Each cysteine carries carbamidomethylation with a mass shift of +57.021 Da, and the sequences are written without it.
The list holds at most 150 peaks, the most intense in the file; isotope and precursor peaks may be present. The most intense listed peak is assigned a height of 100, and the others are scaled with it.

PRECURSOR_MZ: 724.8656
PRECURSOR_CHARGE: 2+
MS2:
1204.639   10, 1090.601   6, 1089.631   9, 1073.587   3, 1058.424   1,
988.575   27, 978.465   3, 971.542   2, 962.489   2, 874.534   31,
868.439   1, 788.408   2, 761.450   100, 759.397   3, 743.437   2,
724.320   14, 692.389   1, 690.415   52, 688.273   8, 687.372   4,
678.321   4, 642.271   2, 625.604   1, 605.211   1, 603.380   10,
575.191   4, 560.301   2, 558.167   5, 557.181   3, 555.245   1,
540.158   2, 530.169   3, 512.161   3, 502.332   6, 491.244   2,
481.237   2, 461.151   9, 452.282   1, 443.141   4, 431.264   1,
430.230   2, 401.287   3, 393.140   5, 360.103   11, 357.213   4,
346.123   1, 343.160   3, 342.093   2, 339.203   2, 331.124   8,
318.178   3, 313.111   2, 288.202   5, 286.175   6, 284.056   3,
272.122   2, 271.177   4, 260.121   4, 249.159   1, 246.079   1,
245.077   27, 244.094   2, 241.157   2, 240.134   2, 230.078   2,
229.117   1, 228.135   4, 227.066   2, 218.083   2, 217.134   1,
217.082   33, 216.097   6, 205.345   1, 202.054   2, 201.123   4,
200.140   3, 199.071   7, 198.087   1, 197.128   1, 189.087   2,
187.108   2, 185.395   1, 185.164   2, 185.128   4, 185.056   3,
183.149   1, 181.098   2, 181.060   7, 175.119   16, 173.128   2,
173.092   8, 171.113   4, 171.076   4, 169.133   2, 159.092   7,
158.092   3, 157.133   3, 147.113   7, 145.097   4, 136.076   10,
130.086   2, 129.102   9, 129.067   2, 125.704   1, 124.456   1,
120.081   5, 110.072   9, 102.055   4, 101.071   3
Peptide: DEDTNLASTTIIR [0.99]
PTMs: none
Elemental formula: C59H101N17O25
Monoisotopic mass: 1447.7155 Da
Precursor mass error: +0.8 ppm
Bond coverage: 11 of 12
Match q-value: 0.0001
Species: Danio rerio
Ions assigned: [(102.06, "imm E"), (157.13, "int(LA-CO)"), (158.09, "y1-NH3+"), (171.08, "int(ST-H2O)"), (175.12, "y1+"), (185.13, "int(LA)"), (189.09, "int(ST)"), (198.09, "int(TN-H2O)"), (200.14, "int(NL-CO)"), (216.10, "int(TN)"), (217.08, "a2+"), (218.08, "a2+ isotope"), (227.07, "b2-H2O+"), (228.14, "int(NL)"), (245.08, "b2+"), (246.08, "b2+ isotope"), (260.12, "int(AST)"), (271.18, "y2-NH3+"), (288.20, "y2+"), (313.11, "int(DTN-H2O)"), (331.12, "int(DTN)"), (342.09, "b3-H2O+"), (346.12, "int(EDT)"), (360.10, "b3+"), (401.29, "y3+"), (443.14, "b4-H2O+"), (461.15, "b4+"), (502.33, "y4+"), (557.18, "b5-H2O+"), (558.17, "b5-NH3+"), (575.19, "b5+"), (603.38, "y5+"), (688.27, "b6+"), (690.42, "y6+"), (743.44, "y7-H2O+"), (761.45, "y7+"), (874.53, "y8+"), (971.54, "y9-NH3+"), (988.58, "y9+"), (1089.63, "y10+"), (1204.64, "y11+")]

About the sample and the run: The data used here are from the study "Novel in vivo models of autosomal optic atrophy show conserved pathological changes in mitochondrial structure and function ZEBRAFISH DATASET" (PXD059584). Organism: Danio rerio. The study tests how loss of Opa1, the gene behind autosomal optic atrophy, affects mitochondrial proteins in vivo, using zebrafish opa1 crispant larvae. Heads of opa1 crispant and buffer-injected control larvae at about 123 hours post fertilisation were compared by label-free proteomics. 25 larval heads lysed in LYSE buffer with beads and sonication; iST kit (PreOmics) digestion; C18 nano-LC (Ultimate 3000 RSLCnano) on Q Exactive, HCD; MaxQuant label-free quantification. The sample: material: larval heads. Protein cleavage by trypsin. Data acquired on Q Exactive. Fragments with a clear isotope pattern were recalculated as singly charged ions.